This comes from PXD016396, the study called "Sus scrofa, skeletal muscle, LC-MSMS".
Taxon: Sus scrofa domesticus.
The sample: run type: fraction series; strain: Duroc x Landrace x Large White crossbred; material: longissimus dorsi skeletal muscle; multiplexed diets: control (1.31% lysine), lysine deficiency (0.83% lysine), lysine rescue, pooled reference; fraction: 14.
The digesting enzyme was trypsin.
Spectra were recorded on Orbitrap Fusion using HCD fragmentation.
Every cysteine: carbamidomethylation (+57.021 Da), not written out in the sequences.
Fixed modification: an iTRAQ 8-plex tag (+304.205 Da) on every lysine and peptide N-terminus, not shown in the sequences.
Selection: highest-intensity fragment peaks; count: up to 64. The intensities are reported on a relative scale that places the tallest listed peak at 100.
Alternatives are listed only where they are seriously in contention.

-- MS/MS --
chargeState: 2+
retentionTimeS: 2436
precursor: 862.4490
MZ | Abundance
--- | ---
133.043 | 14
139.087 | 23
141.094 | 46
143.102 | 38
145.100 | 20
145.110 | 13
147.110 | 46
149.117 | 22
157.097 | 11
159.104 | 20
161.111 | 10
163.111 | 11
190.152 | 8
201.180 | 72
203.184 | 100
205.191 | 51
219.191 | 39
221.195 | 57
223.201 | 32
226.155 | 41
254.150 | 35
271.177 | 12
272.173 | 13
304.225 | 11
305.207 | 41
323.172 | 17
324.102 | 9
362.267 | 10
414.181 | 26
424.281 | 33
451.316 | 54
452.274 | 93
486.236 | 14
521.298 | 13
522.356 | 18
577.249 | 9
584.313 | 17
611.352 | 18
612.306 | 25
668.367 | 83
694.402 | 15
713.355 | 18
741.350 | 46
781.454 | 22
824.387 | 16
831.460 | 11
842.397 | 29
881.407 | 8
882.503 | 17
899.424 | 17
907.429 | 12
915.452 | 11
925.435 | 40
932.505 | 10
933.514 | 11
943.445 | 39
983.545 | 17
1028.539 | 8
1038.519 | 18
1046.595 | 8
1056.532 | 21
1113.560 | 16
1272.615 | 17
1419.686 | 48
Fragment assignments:
mz,ion
452.274,b(1)
668.367,y(3)
451.316,y(1)
741.350,b(3)
925.435,b(5)-H2O
943.445,b(5)
424.281,a(1)
842.397,b(4)
612.306,b(2)
781.454,y(4)
1056.532,b(6)
1038.519,b(6)-H2O
713.355,a(3)
611.352,y(2)
1272.615,y(8)
584.313,a(2)
882.503,y(5)
983.545,y(6)
1113.560,b(7)
824.387,b(4)-H2O
133.043,Imm-C(cam)
915.452,a(5)
1028.539,a(6)
Interpretation: FCETTIGCK - 99%
Chemical formula: C60[13C]14H122N18[15N]2O22S2
Monoisotopic mass: 1722.8894 Da
Share of listed intensity explained: 40%
Bonds covered: 8 of 8
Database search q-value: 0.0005
Observed mass: 1722.883 Da